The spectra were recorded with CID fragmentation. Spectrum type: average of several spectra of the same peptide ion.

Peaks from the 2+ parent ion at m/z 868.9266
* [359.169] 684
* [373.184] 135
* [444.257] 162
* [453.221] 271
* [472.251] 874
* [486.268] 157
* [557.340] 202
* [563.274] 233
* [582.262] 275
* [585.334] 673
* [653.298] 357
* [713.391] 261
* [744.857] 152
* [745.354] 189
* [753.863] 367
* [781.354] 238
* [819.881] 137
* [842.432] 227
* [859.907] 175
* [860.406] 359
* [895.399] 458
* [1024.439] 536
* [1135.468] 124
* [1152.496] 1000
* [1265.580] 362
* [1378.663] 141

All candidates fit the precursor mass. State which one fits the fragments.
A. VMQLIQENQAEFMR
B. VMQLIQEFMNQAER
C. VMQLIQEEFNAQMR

A, i.e. VMQLIQENQAEFMR. Match counts for b and y ions: 15 for A, 11 for B and 11 for C.

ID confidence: high
What each peak is:
1152.496	y9
472.251	b4
359.169	b3
585.334	b5
1024.439	y8
895.399	y7
753.863	y12++
1265.580	y10
860.406	precursor-NH3++
653.298	y5
582.262	y4
453.221	y3
713.391	b6
781.354	y6
842.432	b7
557.340	a5
745.354	y12-NH3++
859.907	precursor-H2O++
444.257	a4
486.268	int. MQLI
744.857	y12-H2O++
1378.663	y11
373.184	int. MQL
1135.468	y9-NH3